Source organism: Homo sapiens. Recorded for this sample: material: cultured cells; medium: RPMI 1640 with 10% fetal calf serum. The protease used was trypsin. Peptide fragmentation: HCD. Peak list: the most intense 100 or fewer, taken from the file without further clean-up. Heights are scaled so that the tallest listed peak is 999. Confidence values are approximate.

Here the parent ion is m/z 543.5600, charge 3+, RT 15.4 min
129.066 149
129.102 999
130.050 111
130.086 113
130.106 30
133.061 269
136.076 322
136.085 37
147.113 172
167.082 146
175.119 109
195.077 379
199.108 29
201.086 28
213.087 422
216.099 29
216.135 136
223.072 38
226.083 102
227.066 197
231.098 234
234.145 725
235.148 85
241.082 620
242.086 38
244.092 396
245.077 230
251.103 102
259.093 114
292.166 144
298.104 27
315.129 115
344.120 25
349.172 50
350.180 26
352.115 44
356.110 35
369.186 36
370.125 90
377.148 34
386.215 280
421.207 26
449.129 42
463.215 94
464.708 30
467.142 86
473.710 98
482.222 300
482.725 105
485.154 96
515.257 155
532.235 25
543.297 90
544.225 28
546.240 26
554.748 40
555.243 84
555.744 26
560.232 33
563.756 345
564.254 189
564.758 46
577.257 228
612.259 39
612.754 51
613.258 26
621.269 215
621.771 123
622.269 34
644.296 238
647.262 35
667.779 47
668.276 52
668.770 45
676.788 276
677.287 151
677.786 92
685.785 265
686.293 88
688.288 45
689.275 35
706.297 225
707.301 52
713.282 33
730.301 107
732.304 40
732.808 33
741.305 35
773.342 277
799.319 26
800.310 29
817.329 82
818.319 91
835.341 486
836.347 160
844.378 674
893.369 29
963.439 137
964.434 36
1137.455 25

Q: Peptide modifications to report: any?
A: No, none.

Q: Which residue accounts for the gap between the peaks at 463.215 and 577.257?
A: Difference 114.042, in line with asparagine (N) (residue mass 114.043).

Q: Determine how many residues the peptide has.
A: 13 residues.

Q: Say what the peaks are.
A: y1-H2O+ at 129.102, y2+ at 234.145, b2-H2O+ at 241.082, y7+ at 835.341, internal EN at 244.092, y9++ at 563.756, imm(Y) at 136.076, y8++ at 482.222, y11-H2O++ at 676.788, y11++ at 685.785, a2+ at 231.098, internal ED at 245.077, y5+ at 577.257, y6+ at 706.297, y10++ at 621.269, internal ED-H2O at 227.066, y9++ isotope at 564.254, y1+ at 147.113, y7+ isotope at 836.347, y11-H2O++ isotope at 677.287, internal YK at 292.166, y8+ at 963.439, y2-H2O+ at 216.135, y10++ isotope at 621.771, b2+ at 259.093, y1-NH3+ at 130.086, y8++ isotope at 482.725, internal EN-H2O at 226.083, y8-NH3++ at 473.710, b4-H2O+ at 485.154, y4+ at 463.215, y11-H2O++ 2nd isotope at 677.786, y7-NH3+ at 818.319, b3-H2O+ at 370.125, y2+ isotope at 235.148, y9-NH3++ at 555.243, y7-H2O+ at 817.329, y6+ isotope at 707.301, y10-NH3++ at 612.754, y3+ at 349.172, y9++ 2nd isotope at 564.758, y6-H2O+ at 688.288, y9-H2O++ at 554.748, y10-H2O++ at 612.259, b2-H2O+ isotope at 242.086, y12-H2O++ at 741.305, y6-NH3+ at 689.275, y10++ 2nd isotope at 622.269, y5-NH3+ at 560.232, y1-H2O+ isotope at 130.106, internal EN-CO at 216.099, y9-NH3++ isotope at 555.744, y10-NH3++ isotope at 613.258, internal YKE at 421.207, internal NND at 344.120

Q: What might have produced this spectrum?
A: EEEDYKEENNDSK, 0.90

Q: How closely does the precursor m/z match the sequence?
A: With a calculated m/z of 543.5568, the error comes to +5.9 ppm.

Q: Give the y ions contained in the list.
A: y1, y2, y3, y4, y5, y6, y7, y8, y9, y10 and y11.

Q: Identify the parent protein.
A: Ribosome biogenesis protein BMS1 homolog (BMS1, Q14692), residues 647 to 659.